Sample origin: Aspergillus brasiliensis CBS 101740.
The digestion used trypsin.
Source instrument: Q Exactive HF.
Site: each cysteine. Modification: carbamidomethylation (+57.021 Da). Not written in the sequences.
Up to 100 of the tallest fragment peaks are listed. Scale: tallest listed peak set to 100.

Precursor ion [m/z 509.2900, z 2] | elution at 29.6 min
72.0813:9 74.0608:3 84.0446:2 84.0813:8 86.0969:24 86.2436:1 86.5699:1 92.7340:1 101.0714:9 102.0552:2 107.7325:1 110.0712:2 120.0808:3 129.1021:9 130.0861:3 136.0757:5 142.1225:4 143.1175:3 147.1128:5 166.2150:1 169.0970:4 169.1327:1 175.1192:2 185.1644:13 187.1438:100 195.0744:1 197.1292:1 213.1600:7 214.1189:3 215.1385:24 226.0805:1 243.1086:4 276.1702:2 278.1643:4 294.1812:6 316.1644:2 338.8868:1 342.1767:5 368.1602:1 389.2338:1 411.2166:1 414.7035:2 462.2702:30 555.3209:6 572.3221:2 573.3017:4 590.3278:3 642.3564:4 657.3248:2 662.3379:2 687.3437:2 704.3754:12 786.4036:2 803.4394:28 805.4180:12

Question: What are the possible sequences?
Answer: TIVNQPAFK (confidence 0.99)

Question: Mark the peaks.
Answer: 72.0813 -> immonium V, 74.0608 -> a(1), 84.0446 -> immonium Q-17, 84.0813 -> immonium K-17, 86.0969 -> immonium L/I, 101.0714 -> immonium Q, 120.0808 -> immonium F, 129.1021 -> y(1)-18, 130.0861 -> y(1)-17, 147.1128 -> y(1), 169.0970 -> internal-PA, 185.1644 -> internal-IV-28, 187.1438 -> a(2), 197.1292 -> b(2)-18, 213.1600 -> internal-IV, 214.1189 -> internal-VN, 215.1385 -> b(2), 243.1086 -> internal-NQ, 276.1702 -> y(2)-18, 294.1812 -> y(2), 316.1644 -> internal-PAF, 342.1767 -> internal-VNQ, 462.2702 -> y(4), 573.3017 -> y(5)-17, 590.3278 -> y(5), 687.3437 -> y(6)-17, 704.3754 -> y(6), 803.4394 -> y(7)

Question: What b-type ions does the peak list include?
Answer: b2.

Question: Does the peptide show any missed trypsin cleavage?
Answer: Zero.

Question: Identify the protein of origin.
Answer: Elongation factor 1-gamma (ASPBRDRAFT_132450, A0A1L9UBW1), residues 196 to 204.

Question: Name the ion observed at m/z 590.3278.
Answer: Ion y(5) is the peak at m/z 590.3278: the last 5 residues (QPAFK), charge 1+.